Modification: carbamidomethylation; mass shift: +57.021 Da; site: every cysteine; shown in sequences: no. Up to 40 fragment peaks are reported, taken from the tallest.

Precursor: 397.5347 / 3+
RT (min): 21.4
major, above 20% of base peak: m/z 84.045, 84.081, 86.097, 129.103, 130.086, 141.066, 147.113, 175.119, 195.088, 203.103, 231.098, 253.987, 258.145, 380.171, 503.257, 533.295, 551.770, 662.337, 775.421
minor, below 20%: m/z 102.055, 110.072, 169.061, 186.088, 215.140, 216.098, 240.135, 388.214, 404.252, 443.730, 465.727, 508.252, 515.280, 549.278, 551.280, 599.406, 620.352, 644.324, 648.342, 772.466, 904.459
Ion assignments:
| m/z | ion |
|---|---|
| 147.113 | y1 +K |
| 404.252 | y3 +KE |
| 533.295 | y4 +E |
| 662.337 | y5 +E |
| 775.421 | y6 +L |
| 388.214 | y6++ |
| 904.459 | y7 +E |
| 503.257 | y8++ +T |
| 186.088 | b2 +AN |
| 129.103 | y1-H2O |
| 130.086 | y1-NH3 |
| 258.145 | y2-H2O |
| 515.280 | y4-H2O |
| 644.324 | y5-H2O |
| 443.730 | y7-H2O++ |
| 551.280 | y9-H2O++ |
| 551.770 | y9-NH3++ |
| 169.061 | b2-NH3 |
| 203.103 | int TE-CO |
| 216.098 | int NT |
| 231.098 | int TE |
| 84.045 | imm. E-H2O |
| 84.081 | imm. K-NH3 |
| 86.097 | imm. L/I |
| 102.055 | imm. E |
Peptide call: ANTELEEKEK
How sure: confident
Next best: -
Mods: none; Monoisotopic mass: 1189.5826 Da; Matched intensity: 76%; Bonds covered: 7 of 9; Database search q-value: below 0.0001; Species: Drosophila melanogaster; Residues whose order the peaks leave open: A1-N2, K8-E9

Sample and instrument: Source species: Drosophila melanogaster. Sample details: material: whole larvae lysate; extract: anti-Myc immunoprecipitation. Peptides were generated by digestion with trypsin. Tandem mass spectra were obtained on Q Exactive.